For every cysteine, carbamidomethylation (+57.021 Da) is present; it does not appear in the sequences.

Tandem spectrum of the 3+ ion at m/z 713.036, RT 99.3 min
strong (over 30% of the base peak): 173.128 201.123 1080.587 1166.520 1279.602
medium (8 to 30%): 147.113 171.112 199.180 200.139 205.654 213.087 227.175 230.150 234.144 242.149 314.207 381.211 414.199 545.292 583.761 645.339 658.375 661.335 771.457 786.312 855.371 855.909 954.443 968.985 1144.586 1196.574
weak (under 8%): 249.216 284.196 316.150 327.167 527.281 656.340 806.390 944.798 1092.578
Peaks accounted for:
* 147.113 = y1 +K
* 234.144 = y2 +S
* 381.211 = y3 +F
* 855.371 = y7
* 954.443 = y8 +V
* 1166.520 = y10 +PD
* 583.761 = y10++
* 1279.602 = y11 +L
* 855.909 = y15++
* 968.985 = y17++ +IL
* 201.123 = b2 +TV
* 314.207 = b3 +I
* 173.128 = a2
* 199.180 = internal IL-CO
* 213.087 = internal PD
* 227.175 = internal IL
* 230.150 = internal TK
* 316.150 = internal LSD
Top hit: TVILSDTKLPDVTEEDFSK
Reliability: confident, 99%
Also possible: none
Bonds covered: 10 of 18 | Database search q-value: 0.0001

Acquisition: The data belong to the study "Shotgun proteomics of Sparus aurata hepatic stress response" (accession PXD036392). Organism of origin: Sparus aurata. Conditions of this sample: material: liver; trial: overcrowding; time: 54 days. Proteins were proteolysed with trypsin. Instrument = Q Exactive.